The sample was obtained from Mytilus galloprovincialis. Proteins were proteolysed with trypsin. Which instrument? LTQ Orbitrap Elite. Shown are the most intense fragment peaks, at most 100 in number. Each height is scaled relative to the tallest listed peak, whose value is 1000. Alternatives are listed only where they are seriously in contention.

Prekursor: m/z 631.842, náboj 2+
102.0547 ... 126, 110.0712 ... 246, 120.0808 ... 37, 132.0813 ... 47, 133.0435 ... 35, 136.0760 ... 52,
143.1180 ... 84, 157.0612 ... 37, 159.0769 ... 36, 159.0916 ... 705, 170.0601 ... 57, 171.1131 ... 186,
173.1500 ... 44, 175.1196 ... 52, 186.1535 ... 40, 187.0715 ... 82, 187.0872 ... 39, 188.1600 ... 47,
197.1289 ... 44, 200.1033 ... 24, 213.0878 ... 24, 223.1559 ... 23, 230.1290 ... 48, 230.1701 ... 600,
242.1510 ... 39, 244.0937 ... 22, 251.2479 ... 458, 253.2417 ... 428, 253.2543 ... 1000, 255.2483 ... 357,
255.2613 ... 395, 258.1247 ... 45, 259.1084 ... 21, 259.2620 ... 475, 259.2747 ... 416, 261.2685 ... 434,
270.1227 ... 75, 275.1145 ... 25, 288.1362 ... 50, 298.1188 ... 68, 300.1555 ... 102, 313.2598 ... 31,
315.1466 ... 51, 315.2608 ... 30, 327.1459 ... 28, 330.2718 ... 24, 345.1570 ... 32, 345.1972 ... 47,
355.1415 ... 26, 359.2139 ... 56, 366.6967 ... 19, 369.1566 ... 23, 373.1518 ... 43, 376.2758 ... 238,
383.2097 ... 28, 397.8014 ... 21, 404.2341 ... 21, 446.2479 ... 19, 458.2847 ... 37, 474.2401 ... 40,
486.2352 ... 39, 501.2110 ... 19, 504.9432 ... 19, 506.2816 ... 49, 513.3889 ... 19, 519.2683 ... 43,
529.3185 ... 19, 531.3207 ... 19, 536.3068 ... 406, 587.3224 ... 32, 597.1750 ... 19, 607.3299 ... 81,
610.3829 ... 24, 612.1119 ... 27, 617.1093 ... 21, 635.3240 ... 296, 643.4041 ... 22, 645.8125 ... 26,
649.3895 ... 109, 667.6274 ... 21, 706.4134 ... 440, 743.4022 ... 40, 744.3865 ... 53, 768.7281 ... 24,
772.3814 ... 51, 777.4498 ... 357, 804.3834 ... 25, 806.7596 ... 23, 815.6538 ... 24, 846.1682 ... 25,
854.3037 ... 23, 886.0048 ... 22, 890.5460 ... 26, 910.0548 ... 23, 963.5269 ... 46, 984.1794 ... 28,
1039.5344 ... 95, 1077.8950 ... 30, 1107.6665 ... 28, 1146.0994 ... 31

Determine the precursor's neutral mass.
It comes to 1261.669 Da, via (m/z − 1.00728) × 2.

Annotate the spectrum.
mz,ion
376.2758,y(1)
536.3068,y(2)
649.3895,y(3)
706.4134,y(4)
777.4498,y(5)
963.5269,y(6)
171.1131,b(2)
300.1555,b(3)
486.2352,b(4)
345.1972,y(4)-NH3++
143.1180,a(2)
242.1510,AGL internal
315.1466,WAG internal
355.1415,GEW-H2O internal
373.1518,GEW internal
102.0547,imm(E)
133.0435,imm(C(cam))
159.0916,imm(W)
230.1701,tag ion

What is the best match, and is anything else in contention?
LGEWAGLC(cam)K(tmt), probability 99%